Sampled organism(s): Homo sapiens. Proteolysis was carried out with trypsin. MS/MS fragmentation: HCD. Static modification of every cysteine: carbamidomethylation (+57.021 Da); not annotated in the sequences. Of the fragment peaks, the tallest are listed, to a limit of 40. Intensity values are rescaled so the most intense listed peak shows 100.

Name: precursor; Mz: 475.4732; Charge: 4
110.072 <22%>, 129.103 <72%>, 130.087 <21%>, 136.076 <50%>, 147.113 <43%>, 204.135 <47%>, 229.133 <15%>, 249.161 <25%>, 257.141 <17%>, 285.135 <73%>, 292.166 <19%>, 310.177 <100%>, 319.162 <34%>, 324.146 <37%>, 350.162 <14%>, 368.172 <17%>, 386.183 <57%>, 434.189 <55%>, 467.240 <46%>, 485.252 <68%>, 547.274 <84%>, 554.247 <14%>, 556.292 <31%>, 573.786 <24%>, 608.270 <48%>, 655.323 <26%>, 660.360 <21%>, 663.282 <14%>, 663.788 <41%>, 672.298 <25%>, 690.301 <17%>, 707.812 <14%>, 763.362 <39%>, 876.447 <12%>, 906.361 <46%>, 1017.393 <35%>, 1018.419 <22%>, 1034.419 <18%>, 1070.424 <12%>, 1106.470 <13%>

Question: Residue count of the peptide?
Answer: 15 residues in total.

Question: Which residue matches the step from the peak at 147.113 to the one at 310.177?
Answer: For a gap of 163.064, the match is tyrosine (Y), with residue mass 163.063.

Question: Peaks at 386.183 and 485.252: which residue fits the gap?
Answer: The separation is 99.069, consistent with valine (V) at residue mass 99.068.

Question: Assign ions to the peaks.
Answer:
110.072 → imm. H
129.103 → y(1)-H2O+
130.087 → y(1)-NH3+
136.076 → imm. Y
147.113 → y(1)+
257.141 → a(2)+
285.135 → b(2)+
292.166 → y(2)-H2O+
310.177 → y(2)+
368.172 → b(3)-H2O+
386.183 → b(3)+
467.240 → b(4)-H2O+
485.252 → b(4)+
554.247 → y(4)+
556.292 → b(5)+
608.270 → y(9)++
663.788 → y(10)-NH3++
672.298 → y(10)++
707.812 → y(11)++

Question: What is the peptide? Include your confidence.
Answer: HFTVAQNERFDEDYK
Certainty: 0.99
Lower-ranked matches: none in contention

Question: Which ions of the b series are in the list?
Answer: b2, b3, b4 and b5.

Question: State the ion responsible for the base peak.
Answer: Ion: y(2)+. m/z: 310.177. Corresponds to the last 2 residues (YK), charge 1+.